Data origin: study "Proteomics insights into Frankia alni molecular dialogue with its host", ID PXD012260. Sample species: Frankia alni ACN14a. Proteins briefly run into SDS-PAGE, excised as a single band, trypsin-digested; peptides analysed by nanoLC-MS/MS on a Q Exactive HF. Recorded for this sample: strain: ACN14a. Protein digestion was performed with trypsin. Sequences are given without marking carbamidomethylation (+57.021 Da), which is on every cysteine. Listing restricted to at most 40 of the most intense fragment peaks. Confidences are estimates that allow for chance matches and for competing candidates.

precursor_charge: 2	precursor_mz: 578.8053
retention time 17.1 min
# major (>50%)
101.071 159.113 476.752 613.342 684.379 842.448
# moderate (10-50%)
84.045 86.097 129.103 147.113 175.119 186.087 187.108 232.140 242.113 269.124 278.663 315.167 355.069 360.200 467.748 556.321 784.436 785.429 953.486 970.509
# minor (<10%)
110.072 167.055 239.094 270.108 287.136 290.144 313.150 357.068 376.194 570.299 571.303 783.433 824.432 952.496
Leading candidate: SVQGTAGPVGAGR
P(correct): 99%
Modifications: none
Elemental formula: C47H81N17O17
Monoisotopic mass: 1155.5996 Da
Explained intensity: 78%
Backbone bonds with an ion: 9 of 12
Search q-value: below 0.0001
Source protein: Acyl carrier protein (Partial match) (FRAAL1551, Q0RQG8)
Protein's organism: Frankia alni
Measured neutral mass: 1155.596 Da
Peaks accounted for: 175.119 y1 | 232.140 y2 | 360.200 y4 | 556.321 y6 | 278.663 y6++ | 613.342 y7 | 684.379 y8 | 785.429 y9 | 842.448 y10 | 970.509 y11 | 187.108 b2 | 315.167 b3 | 824.432 y10-H2O | 952.496 y11-H2O | 953.486 y11-NH3 | 476.752 y11-H2O++ | 159.113 a2 | 570.299 precursor-NH3++ | 186.087 internal QG | 269.124 internal QGT-H2O | 287.136 internal QGT | 84.045 imm. Q-NH3 | 101.071 imm. Q